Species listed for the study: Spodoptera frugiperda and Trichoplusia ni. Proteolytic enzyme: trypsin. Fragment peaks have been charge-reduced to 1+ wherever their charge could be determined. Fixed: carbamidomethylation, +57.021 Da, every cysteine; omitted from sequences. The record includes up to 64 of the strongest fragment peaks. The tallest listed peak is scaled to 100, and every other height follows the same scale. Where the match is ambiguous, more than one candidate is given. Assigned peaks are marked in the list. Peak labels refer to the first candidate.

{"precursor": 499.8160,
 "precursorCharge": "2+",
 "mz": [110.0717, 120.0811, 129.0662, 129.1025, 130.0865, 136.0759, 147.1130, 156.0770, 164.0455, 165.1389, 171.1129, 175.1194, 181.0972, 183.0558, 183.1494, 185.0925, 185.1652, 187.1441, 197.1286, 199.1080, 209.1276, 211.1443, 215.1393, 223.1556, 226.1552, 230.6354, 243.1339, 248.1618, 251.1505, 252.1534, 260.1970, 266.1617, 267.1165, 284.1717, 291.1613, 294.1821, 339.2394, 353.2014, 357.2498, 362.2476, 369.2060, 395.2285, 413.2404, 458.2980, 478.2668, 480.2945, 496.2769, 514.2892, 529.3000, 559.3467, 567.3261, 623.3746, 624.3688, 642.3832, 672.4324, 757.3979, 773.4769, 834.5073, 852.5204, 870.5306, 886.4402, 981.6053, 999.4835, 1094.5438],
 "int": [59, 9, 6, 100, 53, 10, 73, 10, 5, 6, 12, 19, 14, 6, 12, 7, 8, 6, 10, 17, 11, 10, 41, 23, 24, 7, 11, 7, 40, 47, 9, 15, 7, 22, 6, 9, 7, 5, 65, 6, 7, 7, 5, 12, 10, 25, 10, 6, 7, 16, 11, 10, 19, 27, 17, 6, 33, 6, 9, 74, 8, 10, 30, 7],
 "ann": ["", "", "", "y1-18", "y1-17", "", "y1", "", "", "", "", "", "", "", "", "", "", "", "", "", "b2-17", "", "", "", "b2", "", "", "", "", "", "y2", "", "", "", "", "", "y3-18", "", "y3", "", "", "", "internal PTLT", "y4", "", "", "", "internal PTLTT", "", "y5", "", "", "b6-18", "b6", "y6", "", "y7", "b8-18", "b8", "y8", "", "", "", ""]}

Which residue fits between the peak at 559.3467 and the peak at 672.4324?
The gap is 113.0857, which matches leucine or isoleucine (L/I), residue mass 113.0841.

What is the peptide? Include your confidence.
{"KPTLTTPLK": "99%"}

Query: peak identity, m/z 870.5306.
The peak at m/z 870.5306 belongs to y8, i.e. the last 8 residues (PTLTTPLK), charge 1+.